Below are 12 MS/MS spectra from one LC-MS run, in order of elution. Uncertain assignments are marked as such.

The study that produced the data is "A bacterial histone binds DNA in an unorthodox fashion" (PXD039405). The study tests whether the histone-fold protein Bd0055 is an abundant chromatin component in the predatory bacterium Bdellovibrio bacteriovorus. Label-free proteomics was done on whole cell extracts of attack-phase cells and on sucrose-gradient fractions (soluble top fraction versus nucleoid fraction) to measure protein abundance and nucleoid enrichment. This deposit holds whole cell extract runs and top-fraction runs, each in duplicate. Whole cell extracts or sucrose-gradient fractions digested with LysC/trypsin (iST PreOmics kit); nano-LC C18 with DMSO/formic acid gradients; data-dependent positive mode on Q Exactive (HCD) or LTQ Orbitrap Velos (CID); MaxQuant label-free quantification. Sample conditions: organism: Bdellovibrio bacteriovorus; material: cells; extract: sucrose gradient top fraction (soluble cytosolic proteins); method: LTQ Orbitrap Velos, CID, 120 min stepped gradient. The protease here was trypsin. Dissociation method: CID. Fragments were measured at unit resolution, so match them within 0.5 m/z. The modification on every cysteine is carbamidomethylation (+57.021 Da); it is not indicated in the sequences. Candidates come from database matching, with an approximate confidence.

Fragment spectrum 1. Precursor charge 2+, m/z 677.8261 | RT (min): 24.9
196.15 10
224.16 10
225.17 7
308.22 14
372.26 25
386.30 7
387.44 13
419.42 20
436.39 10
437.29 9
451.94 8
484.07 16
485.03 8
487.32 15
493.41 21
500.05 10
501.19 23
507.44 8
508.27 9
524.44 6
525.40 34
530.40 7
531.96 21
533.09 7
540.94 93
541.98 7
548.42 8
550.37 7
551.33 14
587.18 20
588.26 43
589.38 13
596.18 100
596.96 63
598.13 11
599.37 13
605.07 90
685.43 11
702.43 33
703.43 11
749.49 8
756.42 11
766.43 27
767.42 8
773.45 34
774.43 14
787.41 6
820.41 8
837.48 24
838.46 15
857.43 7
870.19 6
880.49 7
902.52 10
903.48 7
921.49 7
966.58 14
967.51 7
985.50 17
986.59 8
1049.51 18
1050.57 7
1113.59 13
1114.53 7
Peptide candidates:
- QLM[Oxidation]EANTTM[Oxidation]RK (90%)
Monoisotopic mass: 1353.6381 Da
Precursor error: -0.3 ppm
Bonds covered: 5 of 10
Annotated peaks: 551.33 -> y4 | 766.43 -> y6 | 837.48 -> y7 | 419.42 -> y7^2 | 966.58 -> y8 | 484.07 -> y8^2 | 1113.59 -> y9 | 749.49 -> y6-NH3 | 820.41 -> y7-NH3 | 548.42 -> y9-H2O^2 | 224.16 -> b2-H2O | 372.26 -> b3-NH3 | 501.19 -> b4-NH3 | 685.43 -> b6-H2O | 787.41 -> b7-NH3 | 605.07 -> b10^2 or y10-H2O^2 | 767.42 -> y6 M+1 | 838.46 -> y7 M+1 | 967.51 -> y8 M+1 | 1114.53 -> y9 M+1

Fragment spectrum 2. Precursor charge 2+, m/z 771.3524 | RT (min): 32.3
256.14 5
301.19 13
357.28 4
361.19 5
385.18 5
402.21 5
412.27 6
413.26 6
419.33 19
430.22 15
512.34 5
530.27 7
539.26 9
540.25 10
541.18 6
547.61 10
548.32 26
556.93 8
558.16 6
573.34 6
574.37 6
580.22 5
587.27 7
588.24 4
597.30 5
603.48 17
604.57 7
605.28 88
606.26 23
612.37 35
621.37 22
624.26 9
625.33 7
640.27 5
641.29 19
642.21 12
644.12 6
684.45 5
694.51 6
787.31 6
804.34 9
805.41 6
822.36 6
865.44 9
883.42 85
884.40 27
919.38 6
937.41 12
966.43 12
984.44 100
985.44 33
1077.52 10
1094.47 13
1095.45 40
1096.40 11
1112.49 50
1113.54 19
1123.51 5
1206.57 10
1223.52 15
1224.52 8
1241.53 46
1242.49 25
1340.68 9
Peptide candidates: unidentified

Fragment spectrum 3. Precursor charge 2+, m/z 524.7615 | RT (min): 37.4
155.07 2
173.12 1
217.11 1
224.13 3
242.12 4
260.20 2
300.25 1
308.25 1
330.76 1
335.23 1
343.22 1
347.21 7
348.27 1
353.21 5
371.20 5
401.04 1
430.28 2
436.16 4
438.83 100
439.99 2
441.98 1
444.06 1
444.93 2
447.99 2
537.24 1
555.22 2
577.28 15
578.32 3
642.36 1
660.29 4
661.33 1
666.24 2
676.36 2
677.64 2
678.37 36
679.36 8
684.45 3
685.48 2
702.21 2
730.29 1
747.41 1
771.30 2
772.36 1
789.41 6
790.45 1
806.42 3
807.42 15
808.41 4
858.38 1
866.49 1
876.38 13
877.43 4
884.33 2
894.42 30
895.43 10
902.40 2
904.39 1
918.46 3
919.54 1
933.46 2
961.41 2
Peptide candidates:
- GPSETTESLK (95%)
Monoisotopic mass: 1047.5084 Da
Precursor error: +0.0 ppm
Bonds covered: 5 of 9
Annotated peaks: 347.21 -> y3 | 577.28 -> y5 | 678.37 -> y6 | 807.42 -> y7 | 894.42 -> y8 | 242.12 -> b3 | 371.20 -> b4 | 660.29 -> y6-H2O | 876.38 -> y8-H2O | 438.83 -> y8-H2O^2 | 224.13 -> b3-H2O | 353.21 -> b4-H2O | 771.30 -> b8-H2O | 578.32 -> y5 M+1 | 679.36 -> y6 M+1 | 772.36 -> b8-H2O M+1 | 808.41 -> y7 M+1 | 895.43 -> y8 M+1

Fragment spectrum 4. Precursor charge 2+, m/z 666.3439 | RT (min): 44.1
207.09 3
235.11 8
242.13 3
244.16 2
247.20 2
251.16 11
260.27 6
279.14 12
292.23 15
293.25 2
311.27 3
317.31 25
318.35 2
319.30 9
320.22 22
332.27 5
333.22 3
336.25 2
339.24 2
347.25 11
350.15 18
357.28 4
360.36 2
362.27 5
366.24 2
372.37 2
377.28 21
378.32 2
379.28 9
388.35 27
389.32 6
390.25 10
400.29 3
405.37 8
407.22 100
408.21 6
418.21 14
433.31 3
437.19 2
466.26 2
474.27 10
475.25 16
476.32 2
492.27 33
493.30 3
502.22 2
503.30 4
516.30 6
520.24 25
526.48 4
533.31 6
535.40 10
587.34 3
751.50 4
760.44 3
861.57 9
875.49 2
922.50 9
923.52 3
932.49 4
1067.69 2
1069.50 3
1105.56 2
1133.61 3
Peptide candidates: no confident match

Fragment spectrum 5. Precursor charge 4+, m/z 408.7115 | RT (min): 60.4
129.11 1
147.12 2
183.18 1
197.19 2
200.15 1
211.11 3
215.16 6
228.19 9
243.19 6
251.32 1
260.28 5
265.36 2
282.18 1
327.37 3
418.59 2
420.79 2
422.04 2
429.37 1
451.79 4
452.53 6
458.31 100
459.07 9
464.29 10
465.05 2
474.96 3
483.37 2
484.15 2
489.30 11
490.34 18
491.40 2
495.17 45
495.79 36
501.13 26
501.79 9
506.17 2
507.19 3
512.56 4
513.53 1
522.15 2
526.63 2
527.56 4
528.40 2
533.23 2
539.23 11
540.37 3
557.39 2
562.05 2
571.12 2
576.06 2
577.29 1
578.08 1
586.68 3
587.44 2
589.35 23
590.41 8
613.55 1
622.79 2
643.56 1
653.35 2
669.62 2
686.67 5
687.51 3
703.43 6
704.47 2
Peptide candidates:
- NAEDAESKRELIEK (50%)
- none of these (50%)
Annotated peaks: 147.12 -> y1 | 458.31 -> y7^2 | 501.13 -> b5 or b9^2

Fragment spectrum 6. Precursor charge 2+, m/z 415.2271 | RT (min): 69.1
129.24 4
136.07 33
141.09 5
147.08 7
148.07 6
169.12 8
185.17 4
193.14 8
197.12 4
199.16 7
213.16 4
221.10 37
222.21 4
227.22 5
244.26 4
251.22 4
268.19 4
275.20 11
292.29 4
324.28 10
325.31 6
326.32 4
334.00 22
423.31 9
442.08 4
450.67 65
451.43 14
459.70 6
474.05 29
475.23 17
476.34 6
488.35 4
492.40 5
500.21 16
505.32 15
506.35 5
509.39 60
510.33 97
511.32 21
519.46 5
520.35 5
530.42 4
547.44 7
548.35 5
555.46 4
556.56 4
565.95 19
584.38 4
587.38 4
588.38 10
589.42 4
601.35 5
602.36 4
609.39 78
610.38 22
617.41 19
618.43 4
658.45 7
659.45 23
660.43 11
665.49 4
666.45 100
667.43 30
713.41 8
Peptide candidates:
- YGVSLYK (90%)
Monoisotopic mass: 828.4382 Da
Precursor error: +1.8 ppm
Bonds covered: 6 of 6
Annotated peaks: 147.08 -> y1 | 423.31 -> y3 | 510.33 -> y4 | 609.39 -> y5 | 666.45 -> y6 | 334.00 -> y6^2 | 221.10 -> b2 | 520.35 -> b5 | 193.14 -> a2 | 511.32 -> y4 M+1 | 610.38 -> y5 M+1 | 667.43 -> y6 M+1

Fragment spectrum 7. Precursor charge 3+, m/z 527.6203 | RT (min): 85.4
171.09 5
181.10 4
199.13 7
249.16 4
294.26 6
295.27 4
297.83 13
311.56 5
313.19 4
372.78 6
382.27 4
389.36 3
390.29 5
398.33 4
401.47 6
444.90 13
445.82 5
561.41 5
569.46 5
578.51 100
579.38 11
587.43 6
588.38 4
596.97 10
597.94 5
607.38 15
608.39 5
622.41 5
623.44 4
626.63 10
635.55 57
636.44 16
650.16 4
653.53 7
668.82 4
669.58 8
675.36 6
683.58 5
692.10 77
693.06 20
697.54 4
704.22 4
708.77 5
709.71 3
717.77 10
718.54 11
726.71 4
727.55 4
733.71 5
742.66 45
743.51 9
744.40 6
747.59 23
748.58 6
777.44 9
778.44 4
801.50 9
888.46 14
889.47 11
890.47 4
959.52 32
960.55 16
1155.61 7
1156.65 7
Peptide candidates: no confident match

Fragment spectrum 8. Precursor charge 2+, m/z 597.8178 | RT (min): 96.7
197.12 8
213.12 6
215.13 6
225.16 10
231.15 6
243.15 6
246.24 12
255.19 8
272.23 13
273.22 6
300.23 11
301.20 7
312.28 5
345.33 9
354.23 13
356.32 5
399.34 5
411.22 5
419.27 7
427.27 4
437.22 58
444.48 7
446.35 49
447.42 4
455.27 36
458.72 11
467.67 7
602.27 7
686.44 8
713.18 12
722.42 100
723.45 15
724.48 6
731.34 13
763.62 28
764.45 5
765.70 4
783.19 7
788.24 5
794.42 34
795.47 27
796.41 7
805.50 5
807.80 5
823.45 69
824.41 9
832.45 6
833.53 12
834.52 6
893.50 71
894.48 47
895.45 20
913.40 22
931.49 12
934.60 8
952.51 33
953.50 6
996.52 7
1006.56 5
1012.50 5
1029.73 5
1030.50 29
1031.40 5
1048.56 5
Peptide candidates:
- ELETFETVVK (98%)
Monoisotopic mass: 1193.6180 Da
Precursor error: +2.6 ppm
Bonds covered: 6 of 9
Annotated peaks: 246.24 -> y2 | 345.33 -> y3 | 446.35 -> y4 | 722.42 -> y6 | 823.45 -> y7 | 952.51 -> y8 | 243.15 -> b2 | 805.50 -> y7-H2O | 225.16 -> b2-H2O | 354.23 -> b3-H2O | 455.27 -> b4-H2O | 602.27 -> b5-H2O | 731.34 -> b6-H2O | 832.45 -> b7-H2O | 931.49 -> b8-H2O | 1030.50 -> b9-H2O | 215.13 -> a2 | 447.42 -> y4 M+1 | 723.45 -> y6 M+1 | 824.41 -> y7 M+1 | 953.50 -> y8 M+1 | 1031.40 -> b9-H2O M+1

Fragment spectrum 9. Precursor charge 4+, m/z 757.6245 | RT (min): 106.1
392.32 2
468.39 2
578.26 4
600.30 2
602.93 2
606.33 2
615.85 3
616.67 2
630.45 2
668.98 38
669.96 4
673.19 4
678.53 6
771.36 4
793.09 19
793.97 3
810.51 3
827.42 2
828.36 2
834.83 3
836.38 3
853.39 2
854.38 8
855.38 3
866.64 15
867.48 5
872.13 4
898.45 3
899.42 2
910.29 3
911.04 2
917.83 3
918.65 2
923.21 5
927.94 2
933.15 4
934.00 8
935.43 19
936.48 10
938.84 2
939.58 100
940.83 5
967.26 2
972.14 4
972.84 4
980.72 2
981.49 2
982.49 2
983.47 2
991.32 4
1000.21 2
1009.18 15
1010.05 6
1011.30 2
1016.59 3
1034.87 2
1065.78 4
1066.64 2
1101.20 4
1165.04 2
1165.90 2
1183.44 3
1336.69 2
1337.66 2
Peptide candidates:
- IVSDGQVQALGDLM[Oxidation]GGDSPLNPYRHPM[Oxidation]K (98%)
Monoisotopic mass: 3026.4590 Da
Precursor error: +3.3 ppm
Bonds covered: 10 of 27
Annotated peaks: 678.53 -> y11^2 | 793.09 -> y14^2 | 866.64 -> y15^2 | 923.21 -> y16^2 | 980.72 -> y17^2 | 1009.18 -> y18^2 | 1065.78 -> y19^2 | 1101.20 -> y20^2 | 939.58 -> y26^3 | 600.30 -> b6 | 827.42 -> b8 | 898.45 -> b9 | 899.42 -> b9 M+1

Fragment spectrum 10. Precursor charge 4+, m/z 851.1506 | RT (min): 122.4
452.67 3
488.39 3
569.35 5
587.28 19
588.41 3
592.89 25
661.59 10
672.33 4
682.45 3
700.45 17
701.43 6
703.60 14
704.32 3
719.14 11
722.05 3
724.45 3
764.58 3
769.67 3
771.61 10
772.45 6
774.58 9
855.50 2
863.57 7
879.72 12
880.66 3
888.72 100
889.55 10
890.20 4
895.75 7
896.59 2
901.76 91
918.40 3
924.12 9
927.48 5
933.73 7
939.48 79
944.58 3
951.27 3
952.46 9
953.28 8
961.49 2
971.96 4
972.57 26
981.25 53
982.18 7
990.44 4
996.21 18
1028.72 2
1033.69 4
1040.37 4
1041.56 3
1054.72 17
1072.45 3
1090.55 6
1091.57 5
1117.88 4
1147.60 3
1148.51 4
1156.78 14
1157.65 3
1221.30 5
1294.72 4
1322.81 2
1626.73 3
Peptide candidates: no peptide assigned

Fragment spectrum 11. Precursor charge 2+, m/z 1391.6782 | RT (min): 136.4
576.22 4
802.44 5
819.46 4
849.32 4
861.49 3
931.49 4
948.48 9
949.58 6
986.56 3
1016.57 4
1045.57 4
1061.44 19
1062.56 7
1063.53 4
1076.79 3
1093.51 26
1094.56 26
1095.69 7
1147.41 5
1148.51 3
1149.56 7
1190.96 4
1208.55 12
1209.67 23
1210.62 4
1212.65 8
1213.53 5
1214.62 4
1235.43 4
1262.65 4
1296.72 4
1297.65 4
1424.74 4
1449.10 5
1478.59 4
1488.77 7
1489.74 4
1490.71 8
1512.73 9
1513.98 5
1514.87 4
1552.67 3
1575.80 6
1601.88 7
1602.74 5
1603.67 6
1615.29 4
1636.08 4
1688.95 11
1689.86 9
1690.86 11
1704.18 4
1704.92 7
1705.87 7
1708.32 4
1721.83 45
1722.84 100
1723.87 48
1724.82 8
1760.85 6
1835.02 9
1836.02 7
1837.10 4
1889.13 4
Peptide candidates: no confident match

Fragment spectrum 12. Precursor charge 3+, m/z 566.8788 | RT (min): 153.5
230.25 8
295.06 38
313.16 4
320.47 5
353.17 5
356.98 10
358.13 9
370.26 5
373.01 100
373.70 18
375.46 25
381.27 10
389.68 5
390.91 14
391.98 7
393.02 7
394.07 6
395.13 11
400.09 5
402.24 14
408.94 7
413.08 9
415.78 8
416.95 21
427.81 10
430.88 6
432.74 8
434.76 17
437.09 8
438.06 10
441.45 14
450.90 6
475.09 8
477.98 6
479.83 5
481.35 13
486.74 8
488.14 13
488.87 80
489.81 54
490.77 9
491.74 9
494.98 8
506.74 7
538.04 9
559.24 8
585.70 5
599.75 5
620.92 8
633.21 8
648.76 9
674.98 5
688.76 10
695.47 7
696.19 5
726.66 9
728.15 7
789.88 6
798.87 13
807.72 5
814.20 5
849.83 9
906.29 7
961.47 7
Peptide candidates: no reliable match